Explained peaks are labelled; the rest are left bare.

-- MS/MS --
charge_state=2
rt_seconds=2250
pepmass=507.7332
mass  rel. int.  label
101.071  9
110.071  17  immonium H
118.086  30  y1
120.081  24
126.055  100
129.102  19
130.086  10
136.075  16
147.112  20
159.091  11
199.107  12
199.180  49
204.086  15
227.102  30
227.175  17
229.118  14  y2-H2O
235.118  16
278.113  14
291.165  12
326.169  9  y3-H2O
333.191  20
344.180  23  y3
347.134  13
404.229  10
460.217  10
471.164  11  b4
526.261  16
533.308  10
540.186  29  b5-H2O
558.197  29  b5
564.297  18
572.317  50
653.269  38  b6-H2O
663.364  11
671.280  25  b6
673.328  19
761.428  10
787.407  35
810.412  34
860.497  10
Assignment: SMDHSIPEV
Est. probability: 99%
Lower-ranked matches: none close
PTMs: none; Calculated monoisotopic mass: 1013.4488 Da; Share of listed intensity explained: 26%; Cleavages seen: 4 of 8; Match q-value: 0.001; Stretches of unproven order: S1-H4, P7-E8

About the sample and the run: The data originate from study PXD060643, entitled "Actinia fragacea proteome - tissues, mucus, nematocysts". Sampled organism(s): Actinia fragacea. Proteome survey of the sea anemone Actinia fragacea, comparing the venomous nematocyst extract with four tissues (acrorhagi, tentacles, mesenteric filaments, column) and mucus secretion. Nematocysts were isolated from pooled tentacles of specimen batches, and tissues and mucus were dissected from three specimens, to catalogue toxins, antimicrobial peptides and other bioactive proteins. The sample: material: nematocysts; extract: SDT buffer protein extract, trypsin digest. Digestion: trypsin. Tandem mass spectra were obtained on Q Exactive HF.